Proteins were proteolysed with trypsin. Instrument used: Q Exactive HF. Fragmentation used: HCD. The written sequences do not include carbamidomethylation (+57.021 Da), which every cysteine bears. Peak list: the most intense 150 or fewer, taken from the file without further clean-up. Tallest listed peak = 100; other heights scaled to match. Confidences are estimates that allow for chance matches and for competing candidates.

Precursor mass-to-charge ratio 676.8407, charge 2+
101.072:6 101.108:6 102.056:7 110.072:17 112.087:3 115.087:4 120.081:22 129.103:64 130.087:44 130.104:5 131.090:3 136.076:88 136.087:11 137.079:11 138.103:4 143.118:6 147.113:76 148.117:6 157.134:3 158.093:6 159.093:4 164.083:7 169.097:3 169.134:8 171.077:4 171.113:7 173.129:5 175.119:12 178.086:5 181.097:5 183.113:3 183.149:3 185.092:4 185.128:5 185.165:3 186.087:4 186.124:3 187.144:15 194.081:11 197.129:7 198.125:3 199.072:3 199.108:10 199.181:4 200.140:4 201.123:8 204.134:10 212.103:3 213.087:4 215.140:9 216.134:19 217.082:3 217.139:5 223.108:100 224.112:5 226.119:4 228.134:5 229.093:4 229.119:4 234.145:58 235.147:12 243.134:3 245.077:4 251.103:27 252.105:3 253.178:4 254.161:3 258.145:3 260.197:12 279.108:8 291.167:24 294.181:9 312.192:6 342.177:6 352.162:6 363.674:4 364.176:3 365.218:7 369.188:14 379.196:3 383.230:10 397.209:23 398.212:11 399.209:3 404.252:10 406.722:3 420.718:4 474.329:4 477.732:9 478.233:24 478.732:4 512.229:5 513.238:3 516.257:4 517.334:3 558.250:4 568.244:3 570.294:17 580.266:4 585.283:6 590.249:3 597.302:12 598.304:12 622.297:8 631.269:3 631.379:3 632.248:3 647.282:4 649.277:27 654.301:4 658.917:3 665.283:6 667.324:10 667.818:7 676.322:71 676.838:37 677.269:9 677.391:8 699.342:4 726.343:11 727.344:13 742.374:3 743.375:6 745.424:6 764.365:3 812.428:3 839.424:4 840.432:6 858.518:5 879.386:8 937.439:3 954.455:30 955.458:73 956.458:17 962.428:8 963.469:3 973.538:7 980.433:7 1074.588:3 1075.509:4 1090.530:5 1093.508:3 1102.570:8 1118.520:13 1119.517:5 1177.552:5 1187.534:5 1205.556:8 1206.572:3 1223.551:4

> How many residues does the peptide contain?
It has 12 residues.

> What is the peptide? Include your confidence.
SYEDLNNLISGK
Conf.: confident, 99%

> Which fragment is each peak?
223.11 a2, 136.08 imm Y, 147.11 y1, 129.10 y1-18, 130.09 y1-17, 676.84 p^2, 251.10 b2, 291.17 y3, 137.08 imm Y 13C, 404.25 y4, 204.13 y2, 1102.57 y10, 973.54 y9, 102.06 imm E, 342.18 internal LNN, 745.42 y7, 101.11 imm K, 148.12 y1 13C, 130.10 y1-18 13C, 224.11 a2 13C, 858.52 y8, 258.15 internal ISG, 631.38 y6, 517.33 y5, 186.12 y2-18, 131.09 y1-17 13C, 252.11 b2 13C, 590.25 b5-18

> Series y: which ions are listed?
y1, y2, y3, y4, y5, y6, y7, y8, y9 and y10.